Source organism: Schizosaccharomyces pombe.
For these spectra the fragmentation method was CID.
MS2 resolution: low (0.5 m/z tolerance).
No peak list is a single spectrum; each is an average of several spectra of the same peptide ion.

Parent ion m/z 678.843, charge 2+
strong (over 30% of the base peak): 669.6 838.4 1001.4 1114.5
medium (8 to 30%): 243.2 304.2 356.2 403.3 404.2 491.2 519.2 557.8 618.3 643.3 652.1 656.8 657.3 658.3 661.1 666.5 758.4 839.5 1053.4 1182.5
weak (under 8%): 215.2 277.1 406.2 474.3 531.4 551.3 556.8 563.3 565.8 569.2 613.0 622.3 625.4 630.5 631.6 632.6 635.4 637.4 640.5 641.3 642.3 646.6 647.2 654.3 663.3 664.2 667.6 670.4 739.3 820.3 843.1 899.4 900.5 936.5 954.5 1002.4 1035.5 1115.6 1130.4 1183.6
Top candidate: IELYYGSQVER [high]
Theoretical neutral mass: 1355.6721 Da
Matched intensity: 69%
Backbone bonds with an ion: 9 of 10
Source protein: ATP-dependent helicase fft3 (fft3, O42861)
Species: Schizosaccharomyces pombe
Ion assignments: {"a2": 215.2, "b2": 243.2, "y2": 304.2, "b3": 356.2, "y3": 403.3, "a4": 491.2, "b4": 519.2, "y4": 531.4, "y9 2+": 557.8, "y5": 618.3, "y10 2+": 622.3, "a5": 654.3, "y6-H2O": 657.3, "precursor-H2O 2+": 669.6, "b6": 739.3, "y7-H2O": 820.3, "y7": 838.4, "y7 isotope": 839.5, "b8-H2O": 936.5, "b8": 954.5, "y8": 1001.4, "y8 isotope": 1002.4, "b9-H2O": 1035.5, "b9": 1053.4, "y9": 1114.5, "y9 isotope": 1115.6, "b10": 1182.5, "b10 isotope": 1183.6}